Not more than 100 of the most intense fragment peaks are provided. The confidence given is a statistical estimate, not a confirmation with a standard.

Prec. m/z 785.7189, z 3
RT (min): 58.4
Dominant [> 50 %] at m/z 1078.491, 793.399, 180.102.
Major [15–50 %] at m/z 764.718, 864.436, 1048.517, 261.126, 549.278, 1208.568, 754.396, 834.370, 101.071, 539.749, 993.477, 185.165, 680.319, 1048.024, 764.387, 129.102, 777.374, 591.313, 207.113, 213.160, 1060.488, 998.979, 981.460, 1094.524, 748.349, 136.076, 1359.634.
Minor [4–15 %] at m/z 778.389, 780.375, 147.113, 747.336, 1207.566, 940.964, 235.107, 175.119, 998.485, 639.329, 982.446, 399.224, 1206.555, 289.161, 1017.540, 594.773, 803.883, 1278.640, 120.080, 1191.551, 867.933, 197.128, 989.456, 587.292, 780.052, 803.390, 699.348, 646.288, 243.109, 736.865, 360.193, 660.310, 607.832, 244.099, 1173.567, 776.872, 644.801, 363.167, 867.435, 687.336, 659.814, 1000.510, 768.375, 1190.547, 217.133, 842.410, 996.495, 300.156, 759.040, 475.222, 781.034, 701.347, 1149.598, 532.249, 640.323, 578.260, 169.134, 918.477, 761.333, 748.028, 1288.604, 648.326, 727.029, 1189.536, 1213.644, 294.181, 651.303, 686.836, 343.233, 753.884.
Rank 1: IM[Oxidation]VDFKGDKVQPFSTNNENR (prob. 99%)
Chemical formula: C101H159N29O34S; Monoisotopic mass: 2354.1325 Da; Intensity explained: 42%; Order not shown by the fragments: G7-V10, P12-F13, N17-E18
Fragment annotation:
175.119 → y1
289.161 → y2
532.249 → y4
646.288 → y5
747.336 → y6
834.370 → y7
1078.491 → y9
539.749 → y9^2+
1206.555 → y10
803.390 → y14^2+
867.435 → y15^2+
940.964 → y16^2+
998.485 → y17^2+
1048.024 → y18^2+
748.028 → y19^3+
261.126 → b2
360.193 → b3
475.222 → b4
1149.598 → b10
639.329 → b11^2+
1060.488 → y9-H2O
1189.536 → y10-NH3
594.773 → y10-H2O^2+
1288.604 → y11-NH3
644.801 → y11-NH3^2+
197.128 → b2-CH4SO
764.387 → precursor-CH4SO^3+
780.052 → precursor-NH3^3+
101.071 → imm Q
120.080 → imm F
764.718 → precursor-CH4SO^3+ isotope
867.933 → y15^2+ isotope
998.979 → y17^2+ isotope
1048.517 → y18^2+ isotope
1190.547 → y10-NH3 isotope
1191.551 → y10-NH3 2nd isotope
1207.566 → y10 isotope
Likely co-fragmented peptide: AYQNTEAPFPNYR [z=2] - b2 235.107, b3 363.167, y4 549.278, b5 578.260, y6 793.399, y7 864.436, y8 993.477, y9 1094.524, y10 1208.568

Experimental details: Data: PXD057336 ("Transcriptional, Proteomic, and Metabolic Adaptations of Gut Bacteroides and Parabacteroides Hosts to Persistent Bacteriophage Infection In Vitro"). Digest: trypsin. The peptide ions were fragmented by HCD; the mass spectrometer was Orbitrap Exploris 480.